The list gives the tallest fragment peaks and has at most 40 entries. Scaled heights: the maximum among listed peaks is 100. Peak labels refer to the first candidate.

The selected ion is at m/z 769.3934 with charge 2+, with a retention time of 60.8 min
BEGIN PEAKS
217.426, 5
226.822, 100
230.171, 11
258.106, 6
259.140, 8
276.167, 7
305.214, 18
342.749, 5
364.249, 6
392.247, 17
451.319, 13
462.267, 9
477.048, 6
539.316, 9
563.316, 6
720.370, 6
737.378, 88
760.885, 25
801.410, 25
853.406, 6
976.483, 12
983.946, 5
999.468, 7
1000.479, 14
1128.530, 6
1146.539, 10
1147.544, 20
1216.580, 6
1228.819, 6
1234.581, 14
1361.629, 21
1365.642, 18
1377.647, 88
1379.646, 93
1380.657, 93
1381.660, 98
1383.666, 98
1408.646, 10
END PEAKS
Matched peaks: 276.167 [y2 +TR]; 462.267 [y4 +SV]; 563.316 [y5 +T]; 737.378 [y7 +SS]; 999.468 [y9 +FD]; 1146.539 [y10 +F]; 392.247 [b1 +(tmtpro)-S]; 539.316 [b2 +F]; 801.410 [b4 +FD]; 259.140 [y2-NH3]; 1128.530 [y10-H2O]; 364.249 [a1]; 760.885 [prec-NH3++]; 305.214 [tag ion]
Top candidate: (tmtpro)-SFFDSSTSVTR (prob. 99%)
Theoretical neutral mass: 1536.7745 Da
Error: -1.4 ppm
Matched intensity: 24%
Bond coverage: 6 of 10
Protein match: Sensory/regulatory protein RpfC (hik, Q6MJD1)
Position in protein: 248-258
Taxon: Bdellovibrio bacteriovorus
Observed mass: 1536.772 Da
Residues whose order the peaks leave open: F3-D4, S8-V9, T10-R11

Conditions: The sample was prepared from Bdellovibrio bacteriovorus HD100. Experimental condition: strain: HD100 and K-12 MG1655; material: cell pellet; genotype: wild type; medium: Ca/HEPES buffer. Cleavage enzyme: trypsin. Run on Orbitrap Fusion Lumos.